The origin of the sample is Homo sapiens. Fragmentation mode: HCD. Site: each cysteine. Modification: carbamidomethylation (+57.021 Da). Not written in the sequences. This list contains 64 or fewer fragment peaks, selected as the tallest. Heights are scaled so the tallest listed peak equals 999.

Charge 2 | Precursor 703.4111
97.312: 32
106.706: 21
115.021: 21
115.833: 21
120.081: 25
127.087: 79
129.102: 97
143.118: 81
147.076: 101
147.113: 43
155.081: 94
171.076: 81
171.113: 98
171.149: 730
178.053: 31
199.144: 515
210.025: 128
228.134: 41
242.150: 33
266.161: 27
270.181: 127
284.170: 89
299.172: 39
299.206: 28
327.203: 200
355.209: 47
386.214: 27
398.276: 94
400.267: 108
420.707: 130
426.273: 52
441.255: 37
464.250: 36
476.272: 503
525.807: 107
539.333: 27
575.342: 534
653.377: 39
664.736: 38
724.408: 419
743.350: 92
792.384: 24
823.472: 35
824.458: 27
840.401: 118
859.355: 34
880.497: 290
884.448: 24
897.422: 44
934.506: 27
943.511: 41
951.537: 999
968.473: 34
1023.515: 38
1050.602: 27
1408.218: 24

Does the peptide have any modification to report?
None to report.

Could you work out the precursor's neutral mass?
Neutral mass = 2 × (m/z − 1.00728) = 1404.808 Da.

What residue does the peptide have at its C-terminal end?
Lysine (K)

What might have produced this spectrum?
  QKVVAGVANALAHK [good, 90%]

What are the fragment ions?
147.113 [y1], 284.170 [y2], 355.209 [y3], 539.333 [y5], 653.377 [y6], 724.408 [y7], 823.472 [y8], 880.497 [y9], 951.537 [y10], 476.272 [y10 2+], 1050.602 [y11], 525.807 [y11 2+], 575.342 [y12 2+], 129.102 [y1-H2O], 266.161 [y2-H2O], 934.506 [y10-NH3], 143.118 [int. VA-CO], 171.113 [int. VA], 171.149 [int. VV-CO], 199.144 [int. VV], 228.134 [int. VAG], 270.181 [int. VVA], 299.172 [int. NAL], 327.203 [int. VVAG], 398.276 [int. KVVA]

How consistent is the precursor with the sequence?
-8.9 ppm, based on a calculated m/z of 703.4173.